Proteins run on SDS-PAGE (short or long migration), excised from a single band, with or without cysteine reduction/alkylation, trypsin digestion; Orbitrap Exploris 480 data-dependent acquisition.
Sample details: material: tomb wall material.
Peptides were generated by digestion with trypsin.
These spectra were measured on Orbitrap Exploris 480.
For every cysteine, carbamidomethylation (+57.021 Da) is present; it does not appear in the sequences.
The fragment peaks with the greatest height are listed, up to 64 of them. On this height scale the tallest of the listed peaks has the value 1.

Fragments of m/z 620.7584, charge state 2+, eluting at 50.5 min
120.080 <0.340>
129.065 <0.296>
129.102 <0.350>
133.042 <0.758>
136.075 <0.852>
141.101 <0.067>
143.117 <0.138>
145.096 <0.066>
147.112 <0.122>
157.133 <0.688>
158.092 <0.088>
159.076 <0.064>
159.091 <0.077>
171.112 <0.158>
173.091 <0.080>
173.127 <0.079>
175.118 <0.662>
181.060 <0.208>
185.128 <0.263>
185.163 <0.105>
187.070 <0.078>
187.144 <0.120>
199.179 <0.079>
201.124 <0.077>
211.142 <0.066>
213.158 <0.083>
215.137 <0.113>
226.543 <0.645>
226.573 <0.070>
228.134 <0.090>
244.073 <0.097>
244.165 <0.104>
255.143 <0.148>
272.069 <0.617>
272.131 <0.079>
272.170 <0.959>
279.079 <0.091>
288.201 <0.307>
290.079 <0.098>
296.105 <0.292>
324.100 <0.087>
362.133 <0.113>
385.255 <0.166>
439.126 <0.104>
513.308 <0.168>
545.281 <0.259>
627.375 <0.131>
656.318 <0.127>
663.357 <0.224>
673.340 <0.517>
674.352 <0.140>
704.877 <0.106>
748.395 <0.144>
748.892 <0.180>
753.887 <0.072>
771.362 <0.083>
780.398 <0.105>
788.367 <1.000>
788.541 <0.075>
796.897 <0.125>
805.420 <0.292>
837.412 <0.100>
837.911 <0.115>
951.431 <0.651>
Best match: (+42.01)-SCYDQCLPR
Match confidence: near certain
Runners-up: none found
Mods: acetylation on the N-terminus; Chemical formula: C50H77N15O18S2; Monoisotopic mass: 1239.5012 Da; Error: +0.8 ppm; Share of listed intensity explained: 50%; Bond coverage: 7 of 8; Neutral mass: 1239.502 Da; Residues whose order the peaks leave open: S1-C2
Annotation: y1 = 175.118, y2 = 272.170, y3 = 385.255, y4 = 545.281, y5 = 673.340, y6 = 788.367, y7 = 951.431, b2 = 290.079, y1-17 = 158.092, y2-17 = 255.143, y5-17 = 656.318, b2-18 = 272.069, LP internal = 211.142, CY-28 internal = 296.105, CY internal = 324.100, CYD internal = 439.126, immonium C(cam) = 133.042, immonium Y = 136.075